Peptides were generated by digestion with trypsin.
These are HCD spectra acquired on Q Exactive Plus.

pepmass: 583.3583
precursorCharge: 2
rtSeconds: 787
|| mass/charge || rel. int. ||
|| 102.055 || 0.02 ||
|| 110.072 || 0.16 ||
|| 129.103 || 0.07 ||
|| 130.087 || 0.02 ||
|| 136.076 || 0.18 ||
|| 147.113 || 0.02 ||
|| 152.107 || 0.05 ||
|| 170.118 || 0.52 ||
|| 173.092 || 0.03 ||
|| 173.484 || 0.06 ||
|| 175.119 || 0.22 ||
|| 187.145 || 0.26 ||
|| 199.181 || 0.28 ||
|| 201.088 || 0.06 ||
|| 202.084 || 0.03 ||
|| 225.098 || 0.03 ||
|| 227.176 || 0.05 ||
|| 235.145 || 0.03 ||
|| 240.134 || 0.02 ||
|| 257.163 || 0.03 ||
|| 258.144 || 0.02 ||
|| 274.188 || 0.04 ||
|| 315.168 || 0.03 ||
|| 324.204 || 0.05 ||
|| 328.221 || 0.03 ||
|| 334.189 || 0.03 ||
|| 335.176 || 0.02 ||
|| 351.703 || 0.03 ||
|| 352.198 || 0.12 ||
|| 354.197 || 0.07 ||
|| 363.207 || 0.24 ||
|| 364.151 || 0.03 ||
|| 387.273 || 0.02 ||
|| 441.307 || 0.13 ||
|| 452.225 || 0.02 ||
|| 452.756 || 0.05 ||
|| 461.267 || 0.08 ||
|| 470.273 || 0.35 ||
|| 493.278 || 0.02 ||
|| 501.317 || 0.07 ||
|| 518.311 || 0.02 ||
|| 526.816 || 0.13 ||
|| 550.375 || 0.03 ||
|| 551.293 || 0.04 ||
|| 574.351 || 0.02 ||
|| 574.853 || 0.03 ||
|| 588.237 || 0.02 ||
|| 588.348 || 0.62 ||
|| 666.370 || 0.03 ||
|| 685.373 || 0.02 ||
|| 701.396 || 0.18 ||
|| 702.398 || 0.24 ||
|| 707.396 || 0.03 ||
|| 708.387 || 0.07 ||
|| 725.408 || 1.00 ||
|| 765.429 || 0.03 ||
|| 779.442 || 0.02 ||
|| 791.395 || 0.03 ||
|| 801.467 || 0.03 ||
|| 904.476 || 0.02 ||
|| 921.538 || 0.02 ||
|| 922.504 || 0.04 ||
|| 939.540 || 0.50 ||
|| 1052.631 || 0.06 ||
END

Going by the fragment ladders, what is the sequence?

The precursor ion at m/z 583.3583 carries charge 2+, so its neutral mass is 1164.702 Da.

Stepping through the y ions from the C-terminus, beginning from water plus a proton (19.018):
y1 175.119: +156.101 = R
y2 274.188: +99.069 = V
y3 387.273: +113.085 = L/I
y4 501.317: +114.044 = N
y5 588.348: +87.031 = S
y6 725.408: +137.060 = H
y? 939.540: +214.132 = possibly L/I + T
y? 1052.631: +113.091 = L/I
The gap from the last y ion to the whole peptide (MH+) is 113.08, which corresponds to L/I

The b ions, taken from the N-terminus, build up from a proton (1.007):
b2 227.176: +226.169 = maybe L/I + L/I
b? 441.307: +214.131 = possibly L/I + T
b? 779.442: +338.135 = an unassigned stretch
Subtract the last b ion from the whole peptide (MH+, less water): 368.26 = an unassigned stretch

These singly charged ions give only part of the sequence: LL<gap 214.131>HSNLVR. Any L could be I.

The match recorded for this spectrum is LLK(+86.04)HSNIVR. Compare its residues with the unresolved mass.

K(+86.04) accounts for the 214.131 gap (calc. 214.132).
Peptide mass: 1164.698 Da (calculated).

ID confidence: 0.90
Interpreted peaks: 110.072 (Imm-H) | 175.119 (y1) | 199.181 (a2) | 202.084 (int SN) | 225.098 (int HS) | 227.176 (b2) | 257.163 (y2-17) | 274.188 (y2) | 315.168 (int SNI) | 324.204 (int K(+86.04)H-28) | 328.221 (int LK(+86.04)) | 352.198 (int K(+86.04)H) | 363.207 (y6^2+) | 387.273 (y3) | 441.307 (b3) | 452.225 (int HSNI) | 461.267 (y7-18^2+) | 470.273 (y7^2+) | 501.317 (y4) | 526.816 (y8^2+) | 574.351 (precursor-18^2+) | 574.853 (precursor-18^2+ iso1) | 588.348 (y5) | 707.396 (y6-18) | 708.387 (y6-17) | 725.408 (y6) | 779.442 (b6) | 921.538 (y7-18) | 939.540 (y7) | 1052.631 (y8)